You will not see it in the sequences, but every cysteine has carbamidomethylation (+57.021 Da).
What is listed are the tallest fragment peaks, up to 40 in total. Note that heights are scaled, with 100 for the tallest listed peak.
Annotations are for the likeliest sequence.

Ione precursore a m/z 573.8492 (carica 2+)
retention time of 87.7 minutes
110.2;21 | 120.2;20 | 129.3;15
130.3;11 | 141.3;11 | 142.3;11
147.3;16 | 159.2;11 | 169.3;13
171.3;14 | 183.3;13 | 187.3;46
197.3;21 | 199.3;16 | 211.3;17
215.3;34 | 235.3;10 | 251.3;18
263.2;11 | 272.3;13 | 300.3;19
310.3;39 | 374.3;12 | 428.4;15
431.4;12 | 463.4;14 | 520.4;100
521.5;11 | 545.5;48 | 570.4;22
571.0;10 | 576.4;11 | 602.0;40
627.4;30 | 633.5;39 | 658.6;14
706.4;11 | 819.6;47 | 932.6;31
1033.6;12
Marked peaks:
m/z 520.4: y(4)
m/z 819.6: y(6)
m/z 187.3: a(2)
m/z 310.3: y(2)
m/z 633.5: y(5)
m/z 215.3: b(2)
m/z 932.6: y(7)
m/z 627.4: b(5)
m/z 197.3: b(2)-H2O
m/z 300.3: a(3)
m/z 147.3: y(1)
m/z 129.3: y(1)-H2O
m/z 1033.6: y(8)
m/z 159.2: imm W
m/z 706.4: b(6)-H2O
m/z 521.5: y(4) M+1
First choice: LTLWLPLYK
How sure: 0.99
Modifications: none; Chemical formula: C59H91N11O12; Intensity explained: 55%; Measured neutral mass: 1145.684 Da; Residues the ladder does not order: P6-L7

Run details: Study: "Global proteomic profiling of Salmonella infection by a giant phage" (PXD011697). Experimental condition: organism: Salmonella enterica serovar Typhimurium; material: cells; medium: M9CA medium with glucose. Digestion protease: trypsin. The mass spectrometer was Orbitrap Fusion Lumos. Low-resolution MS/MS; allow 0.5 m/z on fragment masses.